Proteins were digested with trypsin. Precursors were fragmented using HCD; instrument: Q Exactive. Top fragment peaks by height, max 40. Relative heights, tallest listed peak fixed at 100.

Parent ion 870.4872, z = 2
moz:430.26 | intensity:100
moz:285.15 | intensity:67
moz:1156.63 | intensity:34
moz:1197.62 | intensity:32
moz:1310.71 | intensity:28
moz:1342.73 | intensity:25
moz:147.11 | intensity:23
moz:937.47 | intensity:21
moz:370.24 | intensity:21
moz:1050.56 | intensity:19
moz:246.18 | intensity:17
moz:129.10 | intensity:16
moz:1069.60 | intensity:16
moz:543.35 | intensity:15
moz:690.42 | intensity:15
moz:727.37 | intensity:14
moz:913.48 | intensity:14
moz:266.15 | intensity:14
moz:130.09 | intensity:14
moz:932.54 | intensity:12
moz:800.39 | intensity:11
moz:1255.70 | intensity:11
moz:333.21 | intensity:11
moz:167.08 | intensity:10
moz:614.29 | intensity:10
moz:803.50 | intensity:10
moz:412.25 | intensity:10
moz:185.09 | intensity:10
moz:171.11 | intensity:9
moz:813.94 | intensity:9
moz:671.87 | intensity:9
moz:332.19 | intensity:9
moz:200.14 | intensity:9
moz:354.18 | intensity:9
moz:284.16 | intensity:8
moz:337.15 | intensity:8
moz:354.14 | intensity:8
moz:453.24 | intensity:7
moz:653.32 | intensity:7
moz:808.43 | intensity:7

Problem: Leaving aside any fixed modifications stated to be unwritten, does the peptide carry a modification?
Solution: No modification to report.

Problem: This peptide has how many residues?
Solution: 16 residues long.

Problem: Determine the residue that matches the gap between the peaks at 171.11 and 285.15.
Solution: Gap of 114.04 observed, consistent with residue mass 114.04 for asparagine (N).

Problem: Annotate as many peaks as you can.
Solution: 147.11 y1+ | 246.18 y2+ | 333.21 y3+ | 430.26 y4+ | 543.35 y5+ | 690.42 y6+ | 803.50 y7+ | 932.54 y8+ | 1069.60 y9+ | 1156.63 y10+ | 1255.70 y11+ | 1342.73 y12+ | 671.87 y12++ | 813.94 y15++ | 171.11 b2+ | 285.15 b3+ | 808.43 b8+ | 937.47 b9+ | 1050.56 b10+ | 1197.62 b11+ | 1310.71 b12+ | 129.10 y1-H2O+ | 130.09 y1-NH3+ | 412.25 y4-H2O+ | 167.08 int(PS-H2O) | 185.09 int(PS) | 266.15 int(PSV-H2O) | 284.16 int(PSV) | 354.14 int(SHE)

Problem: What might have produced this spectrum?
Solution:
1. IGNISVSHEIFLPSVK: 99%

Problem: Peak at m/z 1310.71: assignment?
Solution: You are looking at b12+ at m/z 1310.71, which corresponds to the first 12 residues (IGNISVSHEIFL), charge 1+.

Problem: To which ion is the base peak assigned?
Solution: m/z 430.26 is assigned as y4+, that is, the last 4 residues (PSVK), charge 1+.

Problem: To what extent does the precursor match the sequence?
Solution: Referenced to the computed m/z of 870.4882, the error is -1.1 ppm.

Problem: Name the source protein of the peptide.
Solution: YvlB/LiaX N-terminal domain-containing protein (Cthe_2130, A3DHA6, Acetivibrio thermocellus), residues 228 to 243.